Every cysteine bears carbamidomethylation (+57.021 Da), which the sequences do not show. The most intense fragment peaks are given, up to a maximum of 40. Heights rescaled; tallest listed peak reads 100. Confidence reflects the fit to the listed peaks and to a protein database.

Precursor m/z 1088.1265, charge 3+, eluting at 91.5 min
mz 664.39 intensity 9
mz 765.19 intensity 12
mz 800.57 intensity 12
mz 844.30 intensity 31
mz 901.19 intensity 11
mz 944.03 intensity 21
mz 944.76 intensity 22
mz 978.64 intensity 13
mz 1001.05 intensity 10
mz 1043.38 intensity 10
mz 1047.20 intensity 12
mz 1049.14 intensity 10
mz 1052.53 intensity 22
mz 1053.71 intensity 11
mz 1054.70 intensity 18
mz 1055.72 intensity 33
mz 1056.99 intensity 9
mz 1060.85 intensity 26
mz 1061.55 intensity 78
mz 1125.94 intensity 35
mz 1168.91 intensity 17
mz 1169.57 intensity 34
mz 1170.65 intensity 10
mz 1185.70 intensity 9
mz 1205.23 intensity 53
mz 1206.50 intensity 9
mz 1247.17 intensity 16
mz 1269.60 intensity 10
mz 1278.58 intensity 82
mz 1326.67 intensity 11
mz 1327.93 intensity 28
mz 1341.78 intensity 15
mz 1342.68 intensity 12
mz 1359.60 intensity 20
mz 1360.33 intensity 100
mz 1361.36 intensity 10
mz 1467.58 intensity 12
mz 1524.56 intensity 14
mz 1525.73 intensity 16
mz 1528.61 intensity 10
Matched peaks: 1125.94 y19++, 844.30 y14++, 944.03 y16++, 1359.60 y23++ or b12-NH3, 1168.91 y20++, 1524.56 y26++, 978.64 y25+++, 1467.58 y25++, 800.57 y13++, 1326.67 y10, 1528.61 y12
Top hit: QSNSQYM(ox)ASSYLSLSASDWSSHETYTCR
P(correct): 0.90
PTMs: oxidation on M7; Formula: C136H200N38O52S2; Monoisotopic mass: 3261.3615 Da; Explained intensity: 22%; Cleavages seen: 9 of 27

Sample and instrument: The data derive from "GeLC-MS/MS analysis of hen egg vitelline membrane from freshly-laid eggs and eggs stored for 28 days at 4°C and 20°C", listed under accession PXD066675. Sample species: Gallus gallus. The study asks how the proteome of the hen egg vitelline membrane changes during 28 days of egg storage at 4 °C and at 20 °C. Membranes from freshly laid eggs and from stored eggs were pooled (six pools of four eggs per condition) and analysed by label-free GeLC-MS/MS in technical triplicate. Experimental condition: strain: Lohmann Tradition laying hens; material: egg vitelline membrane; time: 28 days storage; treatment: storage at 4 °C. Digest: trypsin. Spectra from LTQ Orbitrap Velos. Low-resolution MS/MS; allow 0.5 m/z on fragment masses.